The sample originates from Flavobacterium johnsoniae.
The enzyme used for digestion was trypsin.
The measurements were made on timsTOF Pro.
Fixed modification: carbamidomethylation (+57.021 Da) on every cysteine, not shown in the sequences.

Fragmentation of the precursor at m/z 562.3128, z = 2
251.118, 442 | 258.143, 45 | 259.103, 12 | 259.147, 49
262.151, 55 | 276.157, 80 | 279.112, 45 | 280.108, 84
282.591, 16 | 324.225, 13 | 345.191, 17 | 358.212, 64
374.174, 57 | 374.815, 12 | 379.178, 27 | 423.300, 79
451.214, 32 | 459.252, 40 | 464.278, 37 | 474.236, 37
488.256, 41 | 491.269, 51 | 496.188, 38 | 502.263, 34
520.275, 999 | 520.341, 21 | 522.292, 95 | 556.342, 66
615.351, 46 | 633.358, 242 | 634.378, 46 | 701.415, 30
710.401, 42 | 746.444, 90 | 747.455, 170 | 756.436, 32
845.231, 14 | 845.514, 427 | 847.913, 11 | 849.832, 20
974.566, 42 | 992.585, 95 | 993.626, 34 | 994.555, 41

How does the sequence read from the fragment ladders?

The neutral mass calculated from the precursor m/z 562.3128 and charge 2+ is 1122.611 Da.

Starting from water plus a proton (19.018), the y series reads from the C-terminus:
y2 276.157: +257.139 = a gap, perhaps E + K, or R + T
y4 520.275: +244.118 = a gap, perhaps F + P, or L/I + M
y5 633.358: +113.083 = L/I
y6 746.444: +113.086 = L/I
y7 845.514: +99.070 = V
y8 992.585: +147.071 = F
Delta (MH+ - last y): 131.03 = M

b series read N-terminus first; origin at a proton (1.007):
b2 279.112: +278.105 = a gap, perhaps D + Y, or F + M
b4 491.269: +212.157 = a gap, perhaps L/I + V
b6 701.415: +210.146 = a gap, perhaps L/I + P
Gap from the last b ion to MH+ - H2O: 404.19 = an open gap

From b 701.415, y 520.275 and the neutral mass: 97.06 = P
From b 701.415, y 276.157 and the neutral mass: 147.05 = F

These steps get as far as MFVLLPF[257.139], leaving the gaps open. L is written for L/I.

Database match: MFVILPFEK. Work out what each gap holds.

- EK: calculated 257.138, observed 257.139
Calculated mass 1122.615 Da; observed 1122.611 Da.

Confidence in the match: near certain, 99%
Fragment matches:
251.118	a2
258.143	y2-H2O
276.157	y2
279.112	b2
358.212	int(LPF)
374.174	int(PFE)
423.300	int(VILP)
491.269	b4
502.263	y4-H2O
520.275	y4
615.351	y5-H2O
633.358	y5
701.415	b6
746.444	y6
845.514	y7
974.566	y8-H2O
992.585	y8